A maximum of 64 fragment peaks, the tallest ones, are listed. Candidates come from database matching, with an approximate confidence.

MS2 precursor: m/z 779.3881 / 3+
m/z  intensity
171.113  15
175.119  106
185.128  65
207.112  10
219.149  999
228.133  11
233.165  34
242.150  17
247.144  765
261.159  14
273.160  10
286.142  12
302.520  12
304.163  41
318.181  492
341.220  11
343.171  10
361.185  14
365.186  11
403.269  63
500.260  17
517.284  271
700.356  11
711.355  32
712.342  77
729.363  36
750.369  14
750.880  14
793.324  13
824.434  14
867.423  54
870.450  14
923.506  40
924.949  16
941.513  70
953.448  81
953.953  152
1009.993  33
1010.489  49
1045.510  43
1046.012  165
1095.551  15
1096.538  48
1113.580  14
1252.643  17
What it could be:
  FVAIGDSFTEGVGDVLPDGRER (0.99)
Modifications: none
Calculated monoisotopic mass: 2335.1444 Da
Error: -0.8 ppm
Explained intensity: 89%
Bonds covered: 10 of 21
What each peak is: 219.149 -> a2 | 247.144 -> b2 | 318.181 -> b3 | 517.284 -> y4 | 953.953 -> y18^2 M+1 | 175.119 -> y1 | 953.448 -> y18^2 | 712.342 -> y6-17 | 941.513 -> y8 | 185.128 -> internal AI | 867.423 -> y16^2 | 1010.489 -> y19^2 M+1 | 1096.538 -> y10-17 | 1045.510 -> y20^2 | 304.163 -> y2 | 923.506 -> y8-18 | 729.363 -> y6 | 1009.993 -> y19^2 | 711.355 -> y6-18 | 500.260 -> y4-17 | 242.150 -> internal AIG | 171.113 -> internal VA | 1095.551 -> y10-18 | 824.434 -> y7-18 | 750.369 -> y14^2 | 365.186 -> y6^2 | 341.220 -> internal VAIG | 343.171 -> internal GRE

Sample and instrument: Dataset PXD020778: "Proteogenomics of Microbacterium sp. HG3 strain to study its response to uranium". The sample derives from Microbacterium sp. Protease: trypsin. Instrument used: Q Exactive HF.